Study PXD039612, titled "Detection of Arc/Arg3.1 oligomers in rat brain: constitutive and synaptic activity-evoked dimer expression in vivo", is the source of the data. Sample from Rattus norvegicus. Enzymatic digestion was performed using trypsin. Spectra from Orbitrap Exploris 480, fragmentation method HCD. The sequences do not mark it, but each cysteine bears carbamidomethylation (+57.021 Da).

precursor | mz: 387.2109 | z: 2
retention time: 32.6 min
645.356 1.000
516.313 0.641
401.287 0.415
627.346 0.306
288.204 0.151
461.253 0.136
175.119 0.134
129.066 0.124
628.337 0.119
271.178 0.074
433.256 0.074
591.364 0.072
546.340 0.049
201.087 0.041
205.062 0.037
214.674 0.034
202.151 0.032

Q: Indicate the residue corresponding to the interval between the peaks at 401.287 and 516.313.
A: Gap 115.026: aspartate (D), residue mass 115.027.

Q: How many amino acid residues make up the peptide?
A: The peptide has 7 residues.

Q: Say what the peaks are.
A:
| m/z | ion |
|---|---|
| 175.119 | y1+ +R |
| 288.204 | y2+ +L |
| 401.287 | y3+ +L |
| 516.313 | y4+ +D |
| 645.356 | y5+ +E |
| 129.066 | b2+ +GA |
| 271.178 | y2-NH3+ |
| 627.346 | y5-H2O+ |
| 201.087 | internal AE |

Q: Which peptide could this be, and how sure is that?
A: GAEDLLR
Probability correct: 99%